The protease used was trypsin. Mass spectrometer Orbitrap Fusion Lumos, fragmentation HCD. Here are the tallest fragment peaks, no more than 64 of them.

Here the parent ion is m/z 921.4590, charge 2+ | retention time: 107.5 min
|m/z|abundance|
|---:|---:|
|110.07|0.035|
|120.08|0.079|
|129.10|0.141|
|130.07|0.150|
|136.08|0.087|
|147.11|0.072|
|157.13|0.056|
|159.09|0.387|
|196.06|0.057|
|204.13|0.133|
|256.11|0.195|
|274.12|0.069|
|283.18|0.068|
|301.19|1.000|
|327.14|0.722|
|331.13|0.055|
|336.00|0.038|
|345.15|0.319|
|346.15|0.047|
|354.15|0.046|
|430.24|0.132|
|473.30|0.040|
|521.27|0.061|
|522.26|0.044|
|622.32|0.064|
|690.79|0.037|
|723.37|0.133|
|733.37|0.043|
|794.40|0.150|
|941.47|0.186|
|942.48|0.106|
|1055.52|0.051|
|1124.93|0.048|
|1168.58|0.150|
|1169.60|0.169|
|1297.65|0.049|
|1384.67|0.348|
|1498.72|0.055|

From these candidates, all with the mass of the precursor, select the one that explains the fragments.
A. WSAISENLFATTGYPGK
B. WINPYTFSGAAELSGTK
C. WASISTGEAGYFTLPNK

WSAISENLFATTGYPGK, option A. Matched fragment ions of the b and y series: 13 for A, 2 for B and 4 for C.

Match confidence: very strong, 99%
Assignments: 301.19 y3 | 327.14 b3-H2O | 159.09 Imm-W | 1384.67 y13 | 345.15 b3 | 256.11 b2-H2O | 941.47 y9 | 794.40 y8 | 1168.58 y11 | 129.10 y1-H2O | 723.37 y7 | 204.13 y2 | 136.08 Imm-Y | 120.08 Imm-F | 147.11 y1 | 274.12 b2 | 283.18 y3-H2O | 622.32 y6 | 521.27 y5 | 331.13 int(SEN) | 1297.65 y12